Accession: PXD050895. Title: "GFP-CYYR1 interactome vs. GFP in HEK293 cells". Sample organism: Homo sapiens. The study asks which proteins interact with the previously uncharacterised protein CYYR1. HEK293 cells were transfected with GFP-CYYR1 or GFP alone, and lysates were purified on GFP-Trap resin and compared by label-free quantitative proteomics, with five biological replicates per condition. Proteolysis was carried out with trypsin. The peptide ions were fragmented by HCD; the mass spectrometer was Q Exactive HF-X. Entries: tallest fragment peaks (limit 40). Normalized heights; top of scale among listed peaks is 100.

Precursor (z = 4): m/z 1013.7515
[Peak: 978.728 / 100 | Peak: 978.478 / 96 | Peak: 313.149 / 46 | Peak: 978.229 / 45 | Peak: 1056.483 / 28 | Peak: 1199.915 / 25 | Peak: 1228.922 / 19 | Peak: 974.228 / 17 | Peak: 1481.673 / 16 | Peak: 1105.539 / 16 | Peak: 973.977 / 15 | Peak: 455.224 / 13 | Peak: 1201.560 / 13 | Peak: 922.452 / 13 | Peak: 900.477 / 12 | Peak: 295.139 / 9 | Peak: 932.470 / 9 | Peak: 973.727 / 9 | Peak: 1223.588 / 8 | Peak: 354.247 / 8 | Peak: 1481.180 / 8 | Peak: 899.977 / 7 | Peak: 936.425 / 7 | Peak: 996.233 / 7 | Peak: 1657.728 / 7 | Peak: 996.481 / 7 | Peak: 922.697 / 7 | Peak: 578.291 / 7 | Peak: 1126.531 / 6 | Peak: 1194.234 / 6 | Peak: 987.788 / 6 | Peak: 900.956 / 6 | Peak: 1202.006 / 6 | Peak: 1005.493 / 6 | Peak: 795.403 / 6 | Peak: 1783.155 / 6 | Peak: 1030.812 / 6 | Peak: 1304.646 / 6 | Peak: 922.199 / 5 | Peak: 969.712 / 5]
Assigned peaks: 795.403 y(6), 932.470 y(7) +H, 1126.531 y(9) +GH, 1056.483 y(18)^2, 936.425 y(25)^3, 1481.180 y(27)^2 +PG, 987.788 y(27)^3, 1105.539 y(30)^3 +PKK, 1199.915 y(33)^3 +PSV, 1228.922 y(34)^3 +S, 978.229 y(36)^4 +PQ, 455.224 b(5), 295.139 int. PQS-H2O, 313.149 int. PQS, 354.247 int. PKK, 978.478 y(36)^4 13C, 978.728 y(36)^4 13C2, 1481.673 y(27)^2 13C
Candidates:
- AAPQSPSVPKKPGPPVLSSDPNMLSNEEAGHHFEQMLK | 60%
Measured neutral mass: 4050.977 Da